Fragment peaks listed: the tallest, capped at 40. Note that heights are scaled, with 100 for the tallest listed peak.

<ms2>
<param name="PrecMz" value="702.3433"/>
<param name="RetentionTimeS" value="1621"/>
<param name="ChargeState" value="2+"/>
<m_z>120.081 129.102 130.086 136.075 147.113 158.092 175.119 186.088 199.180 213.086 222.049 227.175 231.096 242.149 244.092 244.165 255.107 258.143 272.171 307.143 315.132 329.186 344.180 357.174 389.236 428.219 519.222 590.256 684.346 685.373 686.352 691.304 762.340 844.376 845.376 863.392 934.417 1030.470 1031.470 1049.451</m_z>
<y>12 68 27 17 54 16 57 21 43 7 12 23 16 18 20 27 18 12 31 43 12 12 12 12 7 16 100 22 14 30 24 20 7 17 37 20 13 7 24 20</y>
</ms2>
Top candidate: ILQDATATAPDC[Carbamidomethyl]K [confident]
Calculated monoisotopic mass: 1402.6762 Da
Mass error: -3.0 ppm
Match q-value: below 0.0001
Protein: Protection of telomeres protein 1 (Pot1b, H7BX60)
Residues: 406-418
Neutral mass: 1402.672 Da
Order not shown by the fragments: P10-D11
Annotation: {"y4": 519.22, "y1-H2O": 129.10, "y1": 147.11, "a2": 199.18, "y2": 307.14, "y8-H2O": 845.38, "y1-NH3": 130.09, "b2": 227.18, "y5": 590.26, "y6": 691.30, "y8": 863.39, "int(QD)": 244.09, "y10": 1049.45, "int(LQ)": 242.15, "y9": 934.42, "int(LQD)": 357.17, "y7": 762.34, "int(PD)": 213.09}

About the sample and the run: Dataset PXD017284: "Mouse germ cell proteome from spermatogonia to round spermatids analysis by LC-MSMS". The sample analysed here came from Mus musculus. Conditions of this sample: material: male germ cells; fraction: fraction 1. Proteolytic enzyme: trypsin. Mass spectrometer Q Exactive HF, fragmentation HCD.